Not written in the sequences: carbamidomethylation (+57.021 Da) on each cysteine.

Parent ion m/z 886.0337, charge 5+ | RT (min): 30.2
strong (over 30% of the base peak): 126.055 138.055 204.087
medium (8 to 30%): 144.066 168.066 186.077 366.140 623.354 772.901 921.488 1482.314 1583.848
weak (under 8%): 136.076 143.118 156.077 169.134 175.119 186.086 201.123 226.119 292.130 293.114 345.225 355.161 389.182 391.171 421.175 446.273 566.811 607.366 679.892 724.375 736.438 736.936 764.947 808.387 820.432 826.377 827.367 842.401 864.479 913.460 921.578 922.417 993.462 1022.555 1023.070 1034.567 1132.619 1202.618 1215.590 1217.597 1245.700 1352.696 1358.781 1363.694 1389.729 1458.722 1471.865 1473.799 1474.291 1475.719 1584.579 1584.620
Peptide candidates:
1) LSLHRPALEDLLLGSEAN[Glycan:HexNAc4Hex4]LTCTLTGLR via the M+2 peak | 0.90
Mods: an N-glycan of composition HexNAc4Hex4 on N18
Chemical formula: C184H311N41O81S
Calculated monoisotopic mass: 4423.1198 Da
Bond coverage: 13 of 26
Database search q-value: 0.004
What each peak is: y(1) at 175.119 | y(3) at 345.225 | y(4) at 446.273 | y(7) at 820.432 | y(8) at 921.488 | y(9) at 1034.567 | b(2) at 201.123 | b(5) at 607.366 | b(10) at 1132.619 | b(10)++ at 566.811 | b(11) at 1245.700 | b(11)++ at 623.354 | b(12) at 1358.781 | b(12)++ at 679.892 | b(13) at 1471.865 | b(13)++ at 736.438 | b(14)++ at 764.947 | y(11)-NH3 at 1202.618 | y(14)-NH3 at 1475.719 | b(16)-NH3++ at 864.479 | oxonium HexNAc fragment at 138.055 | oxonium HexNAc fragment at 144.066 | oxonium HexNAc-2H2O at 168.066 | oxonium HexNAc-H2O at 186.077 | oxonium HexNAc at 204.087 | oxonium HexHexNAc at 366.140 | Y0++ at 1482.314 | Y1++ at 1583.848 | int. AN at 186.086 | b(13)++ iso1 at 736.936

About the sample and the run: Sample from Homo sapiens. Experimental condition: material: sputum. The protease here was trypsin. Instrument: Q Exactive HF.